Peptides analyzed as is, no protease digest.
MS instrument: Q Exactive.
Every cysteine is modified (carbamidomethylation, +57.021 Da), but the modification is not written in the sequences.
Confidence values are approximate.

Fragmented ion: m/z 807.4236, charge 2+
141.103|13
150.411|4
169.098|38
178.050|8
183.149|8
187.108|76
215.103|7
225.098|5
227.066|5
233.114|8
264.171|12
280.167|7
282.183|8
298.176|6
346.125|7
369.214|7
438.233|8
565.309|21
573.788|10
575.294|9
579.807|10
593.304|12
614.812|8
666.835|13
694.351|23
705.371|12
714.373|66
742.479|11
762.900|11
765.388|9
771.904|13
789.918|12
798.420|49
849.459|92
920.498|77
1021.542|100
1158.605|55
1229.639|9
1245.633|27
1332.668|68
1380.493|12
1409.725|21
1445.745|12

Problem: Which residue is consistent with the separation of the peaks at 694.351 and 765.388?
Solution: Peak-to-peak difference 71.037; matches alanine (A), residue mass 71.037.

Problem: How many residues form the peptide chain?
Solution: Residues: 16.

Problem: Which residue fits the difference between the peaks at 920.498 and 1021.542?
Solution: Gap: 101.044 | Match: threonine (T) | Residue mass: 101.048

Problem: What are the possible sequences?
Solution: APISSHTAPRPNPTPA, probability 99%

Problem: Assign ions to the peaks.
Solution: 187.108: y2 +PA | 849.459: y8 | 920.498: y9 +A | 1021.542: y10 +T | 1158.605: y11 +H | 579.807: y11^2+ | 1245.633: y12 +S | 1332.668: y13 +S | 666.835: y13^2+ | 1445.745: y14 +I | 771.904: y15^2+ +P | 169.098: b2 +AP | 282.183: b3 +I | 369.214: b4 +S | 593.304: b6 +SH | 694.351: b7 +T | 765.388: b8 +A | 1229.639: b12 | 714.373: b14^2+ +PT | 762.900: b15^2+ +P | 614.812: y12-NH3^2+ | 264.171: b3-H2O | 438.233: b5-H2O | 575.294: b6-H2O | 1409.725: b14-H2O | 705.371: b14-H2O^2+ | 141.103: a2 | 565.309: a6 | 798.420: p-H2O^2+ | 225.098: internal SH | 280.167: internal PIS-H2O | 298.176: internal PIS

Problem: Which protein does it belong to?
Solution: Tyrosine-protein phosphatase non-receptor type 23 (Ptpn23, Q6PB44, Mus musculus), residues 888 to 903.

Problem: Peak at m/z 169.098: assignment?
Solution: m/z 169.098: b2, the first 2 residues (AP), charge 1+.